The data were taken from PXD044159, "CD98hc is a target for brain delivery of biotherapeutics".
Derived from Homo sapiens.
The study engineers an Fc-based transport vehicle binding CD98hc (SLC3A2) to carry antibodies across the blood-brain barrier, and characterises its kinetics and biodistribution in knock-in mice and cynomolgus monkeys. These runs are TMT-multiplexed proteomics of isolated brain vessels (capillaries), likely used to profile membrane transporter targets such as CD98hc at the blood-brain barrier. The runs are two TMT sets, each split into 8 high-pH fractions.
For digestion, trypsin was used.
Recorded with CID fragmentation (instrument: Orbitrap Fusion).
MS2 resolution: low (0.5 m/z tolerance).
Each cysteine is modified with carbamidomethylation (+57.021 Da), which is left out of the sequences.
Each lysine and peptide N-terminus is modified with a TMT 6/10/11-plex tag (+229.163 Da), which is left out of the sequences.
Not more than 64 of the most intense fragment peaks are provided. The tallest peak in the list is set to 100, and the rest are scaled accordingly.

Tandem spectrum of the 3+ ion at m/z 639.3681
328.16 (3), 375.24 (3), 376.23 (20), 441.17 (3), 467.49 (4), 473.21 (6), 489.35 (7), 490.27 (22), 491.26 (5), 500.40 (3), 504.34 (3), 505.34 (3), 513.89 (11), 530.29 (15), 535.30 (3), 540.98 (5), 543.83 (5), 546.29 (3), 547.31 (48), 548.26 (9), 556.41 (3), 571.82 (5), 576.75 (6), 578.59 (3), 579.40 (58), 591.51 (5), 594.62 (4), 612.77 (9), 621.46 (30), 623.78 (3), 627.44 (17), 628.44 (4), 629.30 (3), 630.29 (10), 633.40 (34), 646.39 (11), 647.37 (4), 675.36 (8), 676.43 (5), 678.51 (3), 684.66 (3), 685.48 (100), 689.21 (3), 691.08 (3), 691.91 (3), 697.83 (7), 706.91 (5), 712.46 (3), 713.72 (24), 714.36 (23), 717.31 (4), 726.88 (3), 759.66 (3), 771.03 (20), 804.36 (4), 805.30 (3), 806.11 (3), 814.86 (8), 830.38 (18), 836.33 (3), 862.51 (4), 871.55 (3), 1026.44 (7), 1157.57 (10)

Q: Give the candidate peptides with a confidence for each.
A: GSVEDIPVMLVGNK, probability 0.99

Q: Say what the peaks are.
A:
376.23,y1
490.27,y2
491.26,y2 M+1
513.89,b8²⁺
530.29,y3-NH3
543.83,y8²⁺
547.31,y3
548.26,y3 M+1
579.40,b9²⁺
633.40,prec-H2O³⁺
646.39,y4
647.37,y4 M+1
685.48,b11²⁺
714.36,b12²⁺
717.31,b5
771.03,b13²⁺
830.38,b6
1026.44,b8
1157.57,b9

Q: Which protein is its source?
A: GTP-binding protein Di-Ras1 (DIRAS1, O95057), residues 109 to 122.